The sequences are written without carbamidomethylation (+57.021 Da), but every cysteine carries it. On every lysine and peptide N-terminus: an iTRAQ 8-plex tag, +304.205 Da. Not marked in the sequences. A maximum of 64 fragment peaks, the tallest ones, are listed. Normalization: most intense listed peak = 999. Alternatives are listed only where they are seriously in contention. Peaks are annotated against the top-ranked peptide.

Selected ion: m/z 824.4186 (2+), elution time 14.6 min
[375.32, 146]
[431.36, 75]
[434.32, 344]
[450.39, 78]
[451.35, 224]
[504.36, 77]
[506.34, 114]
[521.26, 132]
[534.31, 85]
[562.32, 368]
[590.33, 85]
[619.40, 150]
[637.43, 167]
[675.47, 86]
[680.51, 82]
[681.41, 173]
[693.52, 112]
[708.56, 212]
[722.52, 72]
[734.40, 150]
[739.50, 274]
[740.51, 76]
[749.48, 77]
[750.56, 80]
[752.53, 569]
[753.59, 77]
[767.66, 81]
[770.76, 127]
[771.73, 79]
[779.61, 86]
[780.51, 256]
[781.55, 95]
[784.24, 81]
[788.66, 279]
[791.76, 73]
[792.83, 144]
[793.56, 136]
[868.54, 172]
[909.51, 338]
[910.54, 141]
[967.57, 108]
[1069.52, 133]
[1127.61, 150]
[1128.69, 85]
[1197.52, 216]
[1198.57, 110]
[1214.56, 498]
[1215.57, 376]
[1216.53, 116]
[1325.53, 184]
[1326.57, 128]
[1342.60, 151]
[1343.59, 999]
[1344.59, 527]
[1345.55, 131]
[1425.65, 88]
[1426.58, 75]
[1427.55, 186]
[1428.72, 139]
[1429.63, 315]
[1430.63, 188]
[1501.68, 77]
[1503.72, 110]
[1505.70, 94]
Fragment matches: 434.32 b1, 451.35 y1, 504.36 b2-NH3, 521.26 b2, 681.41 b3, 722.52 y3-NH3, 739.50 y3, 740.51 y3 13C, 780.51 b4, 781.55 b4 13C, 868.54 y4, 909.51 b5, 910.54 b5 13C, 967.57 y5, 1069.52 b6, 1127.61 y6, 1128.69 y6 13C, 1197.52 b7, 1198.57 b7 13C, 1214.56 y7, 1215.57 y7 13C
Matches: {"ESCVECQK": 0.99}
PTMs: only the fixed ones; Elemental formula: C53[13C]14H114N18[15N]2O23S2; Backbone bonds with an ion: 7 of 7

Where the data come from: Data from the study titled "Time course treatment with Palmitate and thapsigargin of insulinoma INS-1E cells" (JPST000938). Sample: Rattus rattus. Conditions of this sample: material: INS-1E insulinoma cells; strain: INS-1E. Enzyme used for proteolysis: trypsin. MS/MS on LTQ Orbitrap Velos, fragmentation by CID. Fragment masses are of low resolution, good to about 0.5 m/z.